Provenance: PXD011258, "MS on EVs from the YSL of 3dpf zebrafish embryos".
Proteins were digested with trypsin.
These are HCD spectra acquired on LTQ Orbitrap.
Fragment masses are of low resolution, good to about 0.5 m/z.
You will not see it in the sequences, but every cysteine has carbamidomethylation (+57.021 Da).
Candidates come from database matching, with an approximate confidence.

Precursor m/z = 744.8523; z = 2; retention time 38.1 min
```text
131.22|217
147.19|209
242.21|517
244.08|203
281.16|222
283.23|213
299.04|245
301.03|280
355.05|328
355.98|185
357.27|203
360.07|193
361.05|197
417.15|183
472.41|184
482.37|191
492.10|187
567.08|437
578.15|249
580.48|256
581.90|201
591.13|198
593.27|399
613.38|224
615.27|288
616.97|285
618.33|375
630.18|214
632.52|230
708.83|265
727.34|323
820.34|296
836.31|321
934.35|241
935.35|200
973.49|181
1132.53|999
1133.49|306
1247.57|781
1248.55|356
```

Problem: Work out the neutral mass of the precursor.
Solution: A neutral mass of 1487.690 Da follows from (m/z − 1.00728) × 2.

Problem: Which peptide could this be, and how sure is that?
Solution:
1) LQDPTNSDCPTIK 0.99

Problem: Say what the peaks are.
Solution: {"147.19": "y1", "242.21": "b2 or y2-H2O", "357.27": "b3", "567.08": "y10++", "618.33": "y5", "820.34": "y7", "934.35": "y8", "1132.53": "y10", "1133.49": "y10 isotope", "1247.57": "y11", "1248.55": "y11 isotope"}

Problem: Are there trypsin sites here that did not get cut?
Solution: No missed cleavages.

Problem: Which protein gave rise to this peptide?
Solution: Condensin complex subunit 3 isoform X1 (ncapg, A0AC58IZN7), residues 172 to 184.